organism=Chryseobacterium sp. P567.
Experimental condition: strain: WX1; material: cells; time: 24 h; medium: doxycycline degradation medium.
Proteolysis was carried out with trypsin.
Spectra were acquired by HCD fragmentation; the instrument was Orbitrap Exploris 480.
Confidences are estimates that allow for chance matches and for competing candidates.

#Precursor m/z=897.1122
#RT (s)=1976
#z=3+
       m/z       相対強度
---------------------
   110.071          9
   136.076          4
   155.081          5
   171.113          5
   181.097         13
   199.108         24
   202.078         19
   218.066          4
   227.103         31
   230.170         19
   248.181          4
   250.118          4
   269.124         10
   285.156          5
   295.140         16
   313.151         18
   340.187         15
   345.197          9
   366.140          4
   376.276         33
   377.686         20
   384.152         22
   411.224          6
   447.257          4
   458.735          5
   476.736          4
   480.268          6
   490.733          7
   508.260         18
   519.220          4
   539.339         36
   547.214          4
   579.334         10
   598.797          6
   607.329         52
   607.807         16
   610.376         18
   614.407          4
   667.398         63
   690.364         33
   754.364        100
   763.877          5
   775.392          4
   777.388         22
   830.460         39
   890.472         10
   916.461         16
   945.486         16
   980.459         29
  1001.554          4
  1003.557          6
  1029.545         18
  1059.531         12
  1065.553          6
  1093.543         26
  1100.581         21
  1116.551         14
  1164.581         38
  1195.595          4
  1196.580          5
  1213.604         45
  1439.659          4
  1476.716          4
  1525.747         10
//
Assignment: (+229.16)-DYVM(+15.99)PELAPTNPGNDYGAYK(+229.16)
Confidence: confident, 99%
Modified residues: a TMT 6/10/11-plex tag on the N-terminus, oxidation on M4 and a TMT 6/10/11-plex tag on K20 | Chemical formula: C115[13C]8H183N25[15N]2O38S | Calculated mass: 2688.3147 Da | Precursor error: +0.0 ppm | Protein match: Gfo/Idh/MocA family oxidoreductase (EG352_10395, A0AAD0YW37) | Position in protein: 273-292 | Order taken from the database: P5-E6, P9-N11
Annotated peaks:
m/z 376.276: y1 +K(+229.16)
m/z 539.339: y2 +Y
m/z 610.376: y3 +A
m/z 667.398: y4 +G
m/z 830.460: y5 +Y
m/z 945.486: y6 +D
m/z 1059.531: y7 +N
m/z 1116.551: y8 +G
m/z 1213.604: y9 +P
m/z 1525.747: y12 +PTN
m/z 345.197: b1 +(+229.16)-D
m/z 508.260: b2 +Y
m/z 607.329: b3 +V
m/z 754.364: b4 +M(+15.99)
m/z 980.459: b6 +PE
m/z 1093.543: b7 +L
m/z 1164.581: b8 +A
m/z 1476.716: b11 +PTN
m/z 1195.595: y9-H2O
m/z 1196.580: y9-NH3
m/z 598.797: y9-NH3++
m/z 690.364: b4-CH4SO
m/z 916.461: b6-CH4SO
m/z 1029.545: b7-CH4SO
m/z 1100.581: b8-CH4SO
m/z 480.268: a2
m/z 579.334: a3
m/z 1065.553: a7
m/z 155.081: internal-PG
m/z 171.113: internal-PT-CO
m/z 181.097: internal-PT-H2O
m/z 199.108: internal-PT
m/z 227.103: internal-PE
m/z 269.124: internal-NPG
m/z 295.140: internal-PTN-H2O
m/z 313.151: internal-PTN
m/z 340.187: internal-PEL
m/z 384.152: internal-PGND
m/z 411.224: internal-PELA
m/z 547.214: internal-PGNDY
m/z 136.076: Imm-Y
m/z 230.170: whole tag